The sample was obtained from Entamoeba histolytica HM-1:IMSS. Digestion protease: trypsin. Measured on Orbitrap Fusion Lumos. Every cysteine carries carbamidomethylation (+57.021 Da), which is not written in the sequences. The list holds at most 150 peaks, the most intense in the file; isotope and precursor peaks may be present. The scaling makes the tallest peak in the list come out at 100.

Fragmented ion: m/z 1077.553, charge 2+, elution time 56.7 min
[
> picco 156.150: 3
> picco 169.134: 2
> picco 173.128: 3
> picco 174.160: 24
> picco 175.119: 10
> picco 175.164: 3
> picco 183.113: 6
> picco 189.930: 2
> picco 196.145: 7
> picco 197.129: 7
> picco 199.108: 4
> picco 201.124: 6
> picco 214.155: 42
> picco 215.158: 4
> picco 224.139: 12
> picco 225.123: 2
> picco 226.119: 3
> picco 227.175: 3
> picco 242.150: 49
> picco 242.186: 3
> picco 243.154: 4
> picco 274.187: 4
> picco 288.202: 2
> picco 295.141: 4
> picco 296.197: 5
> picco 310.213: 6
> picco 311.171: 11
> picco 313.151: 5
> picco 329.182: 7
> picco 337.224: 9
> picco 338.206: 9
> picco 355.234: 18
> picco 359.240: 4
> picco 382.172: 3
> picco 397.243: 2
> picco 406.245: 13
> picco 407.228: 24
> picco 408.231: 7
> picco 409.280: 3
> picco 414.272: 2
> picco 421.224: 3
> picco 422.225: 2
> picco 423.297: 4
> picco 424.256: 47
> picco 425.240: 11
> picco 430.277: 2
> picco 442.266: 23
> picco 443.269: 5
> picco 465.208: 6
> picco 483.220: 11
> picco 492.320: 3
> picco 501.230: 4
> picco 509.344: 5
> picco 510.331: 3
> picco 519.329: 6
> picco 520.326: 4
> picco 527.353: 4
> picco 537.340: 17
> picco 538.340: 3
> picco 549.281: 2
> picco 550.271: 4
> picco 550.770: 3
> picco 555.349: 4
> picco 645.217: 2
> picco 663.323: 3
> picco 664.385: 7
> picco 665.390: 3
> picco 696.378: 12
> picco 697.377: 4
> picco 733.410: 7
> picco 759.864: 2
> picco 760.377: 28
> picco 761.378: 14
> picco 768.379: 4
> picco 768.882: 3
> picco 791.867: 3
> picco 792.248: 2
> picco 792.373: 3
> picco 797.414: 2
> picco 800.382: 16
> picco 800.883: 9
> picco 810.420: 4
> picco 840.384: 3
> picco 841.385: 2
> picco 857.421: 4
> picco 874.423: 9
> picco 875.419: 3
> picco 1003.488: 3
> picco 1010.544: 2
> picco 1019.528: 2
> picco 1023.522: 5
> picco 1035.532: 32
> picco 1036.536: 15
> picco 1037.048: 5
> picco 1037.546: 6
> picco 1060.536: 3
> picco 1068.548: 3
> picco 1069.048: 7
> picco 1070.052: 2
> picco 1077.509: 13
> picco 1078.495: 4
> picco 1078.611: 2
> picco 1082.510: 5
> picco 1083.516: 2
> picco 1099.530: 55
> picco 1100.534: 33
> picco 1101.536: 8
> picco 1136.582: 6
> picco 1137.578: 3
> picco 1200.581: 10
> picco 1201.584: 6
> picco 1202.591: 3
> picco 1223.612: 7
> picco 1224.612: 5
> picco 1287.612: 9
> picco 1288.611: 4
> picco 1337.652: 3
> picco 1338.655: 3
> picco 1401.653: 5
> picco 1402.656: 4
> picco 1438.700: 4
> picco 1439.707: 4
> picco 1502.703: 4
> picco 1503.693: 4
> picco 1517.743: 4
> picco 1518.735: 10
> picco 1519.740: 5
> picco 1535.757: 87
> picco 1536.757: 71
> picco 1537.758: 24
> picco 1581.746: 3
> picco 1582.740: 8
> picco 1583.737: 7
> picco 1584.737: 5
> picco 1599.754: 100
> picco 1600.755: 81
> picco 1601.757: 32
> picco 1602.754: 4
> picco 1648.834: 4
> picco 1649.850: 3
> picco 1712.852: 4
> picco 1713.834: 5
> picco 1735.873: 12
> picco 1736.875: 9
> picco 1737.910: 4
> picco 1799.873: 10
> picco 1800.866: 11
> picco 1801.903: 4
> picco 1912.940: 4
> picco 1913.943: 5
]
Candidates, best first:
- QIISLPTNSTPQNPNQM(+15.99)VR	confident, 99%
Mods: oxidation on M17 | Formula: C90H152N28O31S | Monoisotopic mass: 2153.0899 Da | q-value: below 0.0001 | Stretches of unproven order: Q1-I2, P11-Q12
Explained peaks:
y14: 1599.754
y14-64: 1535.757
y14 iso1: 1600.755
y14-64 iso1: 1536.757
y9: 1099.530
b2: 242.150
b4-18: 424.256
a2: 214.155
y9 iso1: 1100.534
y14 iso2: 1601.757
y9-64: 1035.532
y6: 760.377
y14-64 iso2: 1537.758
b4: 442.266
b3: 355.234
b5-18: 537.340
y14^2: 800.382
y9-64 iso1: 1036.536
y6 iso1: 761.378
b2-18: 224.139
y16-64: 1735.873
y6-64: 696.378
y16 iso1: 1800.866
b4-17: 425.240
y1: 175.119
y10: 1200.581
y16: 1799.873
y16-64 iso1: 1736.875
y7: 874.423
b3-17: 338.206
y11: 1287.612
b3-18: 337.224
y14^2 iso1: 800.883
y14-17: 1582.740
y9 iso2: 1101.536
y14-17 iso1: 1583.737
p-17^2: 1069.048
y11-64: 1223.612
y10 iso1: 1201.584
internal-IS-18: 183.113
y10-64: 1136.582
y9-64 iso2: 1037.546
internal-IS: 201.124
y12: 1401.653
internal-PTN: 313.151
b4 iso1: 443.269
y14-17 iso2: 1584.737
y17 iso1: 1913.943
y11-64 iso1: 1224.612
y9-17: 1082.510
y11 iso1: 1288.611
y13-64: 1438.700
y15-64: 1648.834
y9^2: 550.271
y13: 1502.703
y17: 1912.940
y7-64: 810.420
y14-64^2: 768.379
internal-PTN-18: 295.141
b2 iso1: 243.154
a5: 527.353
internal-PTNST: 501.230
y13 iso1: 1503.693
y15: 1712.852
y6-64 iso1: 697.377
internal-PT: 199.108
y14 iso3: 1602.754
y13-64 iso1: 1439.707
b5: 555.349
y2: 274.187
y12 iso1: 1402.656
a2 iso1: 215.158
y12-64: 1337.652
y10-64 iso1: 1137.578
y3: 421.224
p-18^2: 1068.548
y14-18: 1581.746
y9^2 iso1: 550.770
b5-18 iso1: 538.340
y15-64 iso1: 1649.850
internal-IS-28: 173.128
internal-PQ: 226.119
y10 iso2: 1202.591
y14-17^2: 791.867
y14-17^2 iso1: 792.373
y14-64^2 iso1: 768.882
y7 iso1: 875.419
internal-II: 227.175
y5: 663.323
y12-64 iso1: 1338.655
y4: 549.281
b2-17: 225.123
a4: 414.272
y9-17 iso1: 1083.516